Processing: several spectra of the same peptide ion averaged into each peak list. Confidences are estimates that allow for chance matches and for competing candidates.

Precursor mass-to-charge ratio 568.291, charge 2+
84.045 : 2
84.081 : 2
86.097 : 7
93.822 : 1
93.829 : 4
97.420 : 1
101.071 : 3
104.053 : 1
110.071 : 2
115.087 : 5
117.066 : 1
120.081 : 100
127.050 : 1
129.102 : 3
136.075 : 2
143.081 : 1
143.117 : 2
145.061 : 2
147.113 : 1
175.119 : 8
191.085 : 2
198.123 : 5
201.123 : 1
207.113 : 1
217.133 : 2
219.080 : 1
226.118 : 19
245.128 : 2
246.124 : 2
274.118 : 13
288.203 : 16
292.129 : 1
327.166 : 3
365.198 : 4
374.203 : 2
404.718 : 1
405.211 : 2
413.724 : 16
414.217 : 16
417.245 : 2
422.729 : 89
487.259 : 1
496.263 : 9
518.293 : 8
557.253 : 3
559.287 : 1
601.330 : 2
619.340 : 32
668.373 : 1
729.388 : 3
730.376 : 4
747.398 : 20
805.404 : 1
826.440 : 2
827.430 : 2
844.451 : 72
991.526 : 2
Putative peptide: GSFPQTTEIR - high, 99%
Modified residues: none
Chemical formula: C49H78N14O17
Calculated mass: 1134.5669 Da
From protein: 5-methyltetrahydropteroyltriglutamate--homocysteine methyltransferase (metE, P25665)
Stretches of unproven order: G1-S2
Identified fragments: 84.05 -> immonium E-H2O, 86.10 -> immonium L/I, 101.07 -> immonium Q, 117.07 -> a2, 120.08 -> immonium F, 127.05 -> b2-H2O, 145.06 -> b2, 175.12 -> y1, 198.12 -> internal-PQ-CO, 217.13 -> internal-FP-CO, 226.12 -> internal-PQ, 245.13 -> internal-FP, 274.12 -> b3-H2O, 288.20 -> y2, 292.13 -> b3, 327.17 -> internal-PQT, 365.20 -> y6-H2O++, 374.20 -> y6++, 413.72 -> y7-H2O++, 414.22 -> y7-NH3++, 417.25 -> y3, 422.73 -> y7++, 487.26 -> y8-H2O++, 496.26 -> y8++, 518.29 -> y4, 557.25 -> internal-PQTTE, 559.29 -> prec-H2O++, 601.33 -> y5-H2O, 619.34 -> y5, 729.39 -> y6-H2O, 730.38 -> y6-NH3, 747.40 -> y6, 826.44 -> y7-H2O, 827.43 -> y7-NH3, 844.45 -> y7, 991.53 -> y8

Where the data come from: The sample was prepared from Escherichia coli. The experiment used HCD for fragmentation.